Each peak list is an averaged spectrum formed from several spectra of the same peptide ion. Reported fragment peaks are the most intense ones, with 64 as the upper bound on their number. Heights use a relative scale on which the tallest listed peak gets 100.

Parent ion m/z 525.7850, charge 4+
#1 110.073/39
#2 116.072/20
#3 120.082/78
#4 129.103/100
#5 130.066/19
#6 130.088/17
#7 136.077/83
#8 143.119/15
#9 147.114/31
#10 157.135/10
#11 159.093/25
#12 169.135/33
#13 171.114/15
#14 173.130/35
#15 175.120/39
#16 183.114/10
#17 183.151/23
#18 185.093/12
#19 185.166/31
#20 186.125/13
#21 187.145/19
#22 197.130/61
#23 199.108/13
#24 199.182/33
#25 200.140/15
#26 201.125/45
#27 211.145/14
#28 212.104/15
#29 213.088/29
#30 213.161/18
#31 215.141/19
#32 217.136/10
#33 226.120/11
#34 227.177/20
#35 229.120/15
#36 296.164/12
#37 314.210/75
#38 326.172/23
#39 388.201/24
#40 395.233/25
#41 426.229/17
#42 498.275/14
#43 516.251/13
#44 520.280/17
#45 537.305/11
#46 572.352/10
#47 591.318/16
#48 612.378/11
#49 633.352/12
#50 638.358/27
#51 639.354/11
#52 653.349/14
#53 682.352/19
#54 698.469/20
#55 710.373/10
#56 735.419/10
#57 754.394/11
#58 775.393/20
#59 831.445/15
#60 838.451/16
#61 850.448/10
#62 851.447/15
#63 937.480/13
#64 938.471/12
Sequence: LPDLLEDSKQAEKLANSTK
Confidence in the match: probable, 90%
PTMs: none | Theoretical neutral mass: 2099.1110 Da | Stretches of unproven order: L1-P2, L5-E6, D7-K13, A15-T18
Peak assignments:
mz,ion
147.114,y(1)
520.280,y(5)
633.352,y(6)
710.373,y(13)^2+
831.445,y(15)^2+
211.145,b(2)
326.172,b(3)
129.103,y(1)-18
130.088,y(1)-17
116.072,y(2)-17^2+
159.093,y(3)-18^2+
183.151,a(2)

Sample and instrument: This one is from Escherichia coli. The fragments were produced by HCD.